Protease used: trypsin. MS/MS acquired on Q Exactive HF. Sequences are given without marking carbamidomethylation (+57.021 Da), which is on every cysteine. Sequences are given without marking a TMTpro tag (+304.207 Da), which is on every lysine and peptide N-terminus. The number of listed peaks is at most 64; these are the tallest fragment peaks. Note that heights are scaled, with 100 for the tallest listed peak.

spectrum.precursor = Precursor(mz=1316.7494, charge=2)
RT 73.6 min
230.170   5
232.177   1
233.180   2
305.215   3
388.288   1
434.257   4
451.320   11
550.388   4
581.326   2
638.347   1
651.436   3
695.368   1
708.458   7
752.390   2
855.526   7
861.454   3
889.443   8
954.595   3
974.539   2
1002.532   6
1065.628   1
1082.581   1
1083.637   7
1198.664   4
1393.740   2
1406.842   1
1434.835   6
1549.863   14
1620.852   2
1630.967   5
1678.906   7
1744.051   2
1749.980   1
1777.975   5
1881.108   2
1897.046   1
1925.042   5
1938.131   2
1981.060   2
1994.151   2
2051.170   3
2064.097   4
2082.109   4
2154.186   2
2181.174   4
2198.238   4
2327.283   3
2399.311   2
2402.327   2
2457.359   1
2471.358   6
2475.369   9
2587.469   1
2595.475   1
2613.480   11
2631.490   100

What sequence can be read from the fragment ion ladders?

The precursor, m/z 1316.7494 with charge state 2+, has neutral mass 2631.484 Da.

y-ion ladder, read starting at the C-terminus, from H2O plus a proton (19.018):
y1 451.320: +432.302 = K(+304.21)
y2 550.388: +99.068 = V
y3 651.436: +101.048 = T
y4 708.458: +57.022 = G
y5 855.526: +147.068 = F
y6 954.595: +99.069 = V
y7 1083.637: +129.042 = E
y8 1198.664: +115.027 = D
y9 1630.967: +432.303 = K(+304.21)
y10 1744.051: +113.084 = L/I
y11 1881.108: +137.057 = H
y12 1938.131: +57.023 = G
From the last y ion to the intact peptide (MH+): 694.36 = an unresolved gap

The b-ion series, read from the N-terminus, with a start of 1.007 (one proton):
b1 434.257: +433.250 = E with the terminal +304.21
b2 581.326: +147.069 = F
b3 638.347: +57.021 = G
b4 695.368: +57.021 = G
b5 752.390: +57.022 = G
b6 889.443: +137.053 = H
b7 1002.532: +113.089 = L/I
b8 1434.835: +432.303 = K(+304.21)
b9 1549.863: +115.028 = D
b10 1678.906: +129.043 = E
b11 1777.975: +99.069 = V
b12 1925.042: +147.067 = F

We match the spectrum to EFGGGHIKDEVFGTVK, calculated mass 2631.484 Da. The mass differences alone cannot distinguish L from I.

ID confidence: high, 99%
Interpreted peaks:
intact tag	305.215
b1	434.257
y1	451.320
y2	550.388
b2	581.326
b3	638.347
y3	651.436
b4	695.368
y4	708.458
b5	752.390
y5	855.526
a6	861.454
b6	889.443
y6	954.595
a7	974.539
b7	1002.532
y7-H2O	1065.628
b15-H2O++	1082.581
y7	1083.637
y8	1198.664
a8	1406.842
b8	1434.835
b9	1549.863
y9	1630.967
b10	1678.906
y10	1744.051
a11	1749.980
b11	1777.975
y11	1881.108
a12	1897.046
b12	1925.042
y12	1938.131